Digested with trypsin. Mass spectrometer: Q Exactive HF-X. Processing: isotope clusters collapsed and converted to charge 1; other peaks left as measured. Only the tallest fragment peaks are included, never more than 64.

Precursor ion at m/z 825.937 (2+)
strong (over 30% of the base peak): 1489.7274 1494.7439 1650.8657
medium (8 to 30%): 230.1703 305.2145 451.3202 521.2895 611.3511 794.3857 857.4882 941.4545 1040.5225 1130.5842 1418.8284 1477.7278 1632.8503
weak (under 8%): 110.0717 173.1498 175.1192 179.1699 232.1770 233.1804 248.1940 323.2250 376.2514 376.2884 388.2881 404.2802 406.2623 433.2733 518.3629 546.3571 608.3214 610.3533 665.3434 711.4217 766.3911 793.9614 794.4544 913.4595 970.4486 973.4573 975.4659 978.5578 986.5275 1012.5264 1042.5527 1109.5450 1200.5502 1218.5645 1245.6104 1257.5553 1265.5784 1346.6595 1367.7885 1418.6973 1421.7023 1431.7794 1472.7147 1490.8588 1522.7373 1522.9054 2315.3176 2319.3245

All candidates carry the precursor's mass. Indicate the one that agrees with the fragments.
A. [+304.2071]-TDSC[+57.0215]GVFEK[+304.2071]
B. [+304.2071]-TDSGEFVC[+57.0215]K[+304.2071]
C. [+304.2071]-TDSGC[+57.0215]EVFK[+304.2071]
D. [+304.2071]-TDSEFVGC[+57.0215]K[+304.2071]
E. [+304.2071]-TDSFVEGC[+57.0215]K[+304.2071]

Answer: B

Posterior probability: 99%
Assignments: whole tag = 305.2145; b1 = 406.2623; y1 = 451.3202; b2 = 521.2895; b3 = 608.3214; y2 = 611.3511; b4 = 665.3434; a5 = 766.3911; b5 = 794.3857; y4 = 857.4882; a6 = 913.4595; b6 = 941.4545; y5 = 986.5275; a7 = 1012.5264; b7 = 1040.5225; y7 = 1130.5842; b8 = 1200.5502; y8 = 1245.6104; parent = 1650.8657